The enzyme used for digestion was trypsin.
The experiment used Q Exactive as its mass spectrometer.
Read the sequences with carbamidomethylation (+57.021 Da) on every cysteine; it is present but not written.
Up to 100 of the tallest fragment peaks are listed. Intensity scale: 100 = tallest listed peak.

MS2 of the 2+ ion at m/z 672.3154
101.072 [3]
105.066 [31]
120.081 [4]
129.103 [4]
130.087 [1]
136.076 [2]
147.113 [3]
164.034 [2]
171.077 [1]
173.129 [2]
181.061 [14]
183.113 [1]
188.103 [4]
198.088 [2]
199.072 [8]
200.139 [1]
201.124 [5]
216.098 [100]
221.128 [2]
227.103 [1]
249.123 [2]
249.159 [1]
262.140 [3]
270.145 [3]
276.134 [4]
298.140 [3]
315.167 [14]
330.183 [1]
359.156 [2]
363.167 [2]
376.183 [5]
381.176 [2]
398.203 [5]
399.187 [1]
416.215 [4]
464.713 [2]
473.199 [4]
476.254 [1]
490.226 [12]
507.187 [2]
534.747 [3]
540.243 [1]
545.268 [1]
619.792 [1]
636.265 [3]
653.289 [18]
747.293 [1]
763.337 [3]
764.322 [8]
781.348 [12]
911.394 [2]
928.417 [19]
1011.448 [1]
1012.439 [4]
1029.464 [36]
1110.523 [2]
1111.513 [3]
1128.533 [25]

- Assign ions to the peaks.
  101.072 -> imm. Q | 120.081 -> imm. F | 129.103 -> y(1)-18 | 130.087 -> y(1)-17 | 136.076 -> imm. Y | 147.113 -> y(1) | 173.129 -> internal-VT-28 | 183.113 -> internal-VT-18 | 188.103 -> a(2) | 198.088 -> b(2)-18 | 199.072 -> b(2)-17 | 201.124 -> internal-VT | 216.098 -> b(2) | 221.128 -> internal-TF-28 | 249.123 -> internal-TF | 262.140 -> y(2) | 276.134 -> internal-FQ | 298.140 -> b(3)-17 | 315.167 -> b(3) | 359.156 -> y(3)-17 | 376.183 -> y(3) | 398.203 -> b(4)-18 | 399.187 -> b(4)-17 | 416.215 -> b(4) | 464.713 -> y(7)^2 | 473.199 -> y(4)-17 | 476.254 -> internal-QVTF | 490.226 -> y(4) | 507.187 -> internal-YNND | 540.243 -> internal-TFQY | 545.268 -> b(5)-18 | 619.792 -> y(10)-18^2 | 636.265 -> y(5)-17 | 653.289 -> y(5) | 763.337 -> y(6)-18 | 764.322 -> y(6)-17 | 781.348 -> y(6) | 911.394 -> y(7)-17 | 928.417 -> y(7) | 1011.448 -> y(8)-18 | 1012.439 -> y(8)-17 | 1029.464 -> y(8) | 1110.523 -> y(9)-18 | 1111.513 -> y(9)-17 | 1128.533 -> y(9)

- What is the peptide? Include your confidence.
  SQVTFQYNNDK
Chance of being right: 99%
Competing matches: none found